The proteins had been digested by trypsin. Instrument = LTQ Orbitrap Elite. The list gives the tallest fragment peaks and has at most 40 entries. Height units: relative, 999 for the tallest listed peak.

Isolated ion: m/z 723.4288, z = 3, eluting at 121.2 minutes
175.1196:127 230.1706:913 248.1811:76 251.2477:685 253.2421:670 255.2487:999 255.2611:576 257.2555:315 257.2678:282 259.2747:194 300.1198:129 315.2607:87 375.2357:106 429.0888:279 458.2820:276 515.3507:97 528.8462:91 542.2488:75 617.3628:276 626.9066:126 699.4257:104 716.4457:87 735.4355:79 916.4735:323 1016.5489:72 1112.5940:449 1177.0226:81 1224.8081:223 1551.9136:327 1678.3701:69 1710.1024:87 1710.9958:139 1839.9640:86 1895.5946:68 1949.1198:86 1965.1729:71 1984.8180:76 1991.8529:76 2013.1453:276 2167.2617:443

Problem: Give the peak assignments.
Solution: [(175.1196, "y(1)"), (375.2357, "y(3)"), (617.3628, "y(5)"), (916.4735, "y(8)"), (1112.5940, "y(10)"), (735.4355, "y(11)(2+)"), (1710.9958, "y(13)"), (458.2820, "b(2)"), (699.4257, "b(4)"), (528.8462, "b(5)(2+)"), (626.9066, "b(7)(2+)"), (1551.9136, "b(10)"), (315.2607, "a(1)"), (300.1198, "internal PSD"), (542.2488, "internal PSDIE"), (230.1706, "tag ion")]

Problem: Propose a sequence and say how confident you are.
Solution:
1. (+229.16)-LN(+0.98)LQK(+229.16)PVPSDIEISR, almost certain, 98%

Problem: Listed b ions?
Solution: b2, b4, b5, b7 and b10.

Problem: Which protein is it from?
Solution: C-1-tetrahydrofolate synthase, cytoplasmic (A0A3Q2CY29), residues 309 to 323; it is shared, with other genes numbering 1.